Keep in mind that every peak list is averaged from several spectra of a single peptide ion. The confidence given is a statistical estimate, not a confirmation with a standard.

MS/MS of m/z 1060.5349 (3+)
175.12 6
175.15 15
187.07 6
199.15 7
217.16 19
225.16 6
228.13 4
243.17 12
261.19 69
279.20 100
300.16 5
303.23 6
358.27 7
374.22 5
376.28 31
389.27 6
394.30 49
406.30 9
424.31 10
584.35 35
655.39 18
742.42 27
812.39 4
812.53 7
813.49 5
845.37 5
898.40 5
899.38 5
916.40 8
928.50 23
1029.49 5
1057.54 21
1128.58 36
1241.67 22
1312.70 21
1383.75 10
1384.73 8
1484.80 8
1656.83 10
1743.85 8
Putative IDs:
1. C[Carbamidomethyl]HELALLRDTLNSGDTAALAEWSAPIQAR (secure)
Elemental formula: C136H219N41O45S
Theoretical neutral mass: 3178.5829 Da
Explained intensity: 39%
Bond coverage: 14 of 28
Order not fixed by the main ion series: C1-N12, G14-D15, P25-I26, Q27-A28
Peaks accounted for: 175.12 = y1 | 374.22 = y3 | 584.35 = y5 | 655.39 = y6 | 742.42 = y7 | 928.50 = y8 | 1057.54 = y9 | 1128.58 = y10 | 1241.67 = y11 | 1312.70 = y12 | 1383.75 = y13 | 1484.80 = y14 | 1656.83 = y16 | 1743.85 = y17 | 1384.73 = y13 M+1

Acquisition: In terms of species, the sample is from Escherichia coli. Fragmentation technique: HCD.